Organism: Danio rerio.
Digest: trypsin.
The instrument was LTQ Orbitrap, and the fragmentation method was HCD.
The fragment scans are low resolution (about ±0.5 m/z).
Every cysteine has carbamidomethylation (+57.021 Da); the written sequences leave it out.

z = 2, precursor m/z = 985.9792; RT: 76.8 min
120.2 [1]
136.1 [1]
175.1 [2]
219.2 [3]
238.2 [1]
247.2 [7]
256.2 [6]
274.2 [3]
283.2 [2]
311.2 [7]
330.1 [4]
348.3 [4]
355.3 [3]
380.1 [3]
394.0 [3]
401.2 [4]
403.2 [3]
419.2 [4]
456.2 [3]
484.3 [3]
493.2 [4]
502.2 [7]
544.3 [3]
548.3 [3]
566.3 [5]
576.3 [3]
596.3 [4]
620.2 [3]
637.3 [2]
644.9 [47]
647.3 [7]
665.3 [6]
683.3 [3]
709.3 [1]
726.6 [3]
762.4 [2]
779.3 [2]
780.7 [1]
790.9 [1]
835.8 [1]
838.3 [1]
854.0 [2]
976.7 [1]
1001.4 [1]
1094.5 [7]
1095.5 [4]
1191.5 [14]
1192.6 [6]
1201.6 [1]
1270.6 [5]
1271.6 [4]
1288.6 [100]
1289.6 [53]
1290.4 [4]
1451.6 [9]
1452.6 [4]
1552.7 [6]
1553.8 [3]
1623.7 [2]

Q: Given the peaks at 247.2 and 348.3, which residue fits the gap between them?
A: Gap 101.1: threonine (T), residue mass 101.0.

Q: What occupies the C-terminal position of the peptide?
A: R, that is, arginine.

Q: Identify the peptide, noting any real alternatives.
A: FVTATYPPGEEQAEYLR
P(correct): 99%

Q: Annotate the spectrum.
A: 175.1 y(1); 779.3 y(6); 1094.5 y(9); 1191.5 y(10); 596.3 y(10)^2; 1288.6 y(11); 644.9 y(11)^2; 1451.6 y(12); 726.6 y(12)^2; 1552.7 y(13); 1623.7 y(14); 247.2 b(2); 348.3 b(3); 419.2 b(4); 683.3 b(6); 1192.6 b(11); 1270.6 y(11)-H2O; 330.1 b(3)-H2O; 401.2 b(4)-H2O; 502.2 b(5)-H2O; 665.3 b(6)-H2O; 219.2 a(2); 136.1 Imm-Y; 1095.5 y(9) isotope; 1289.6 y(11) isotope; 1452.6 y(12) isotope; 1553.8 y(13) isotope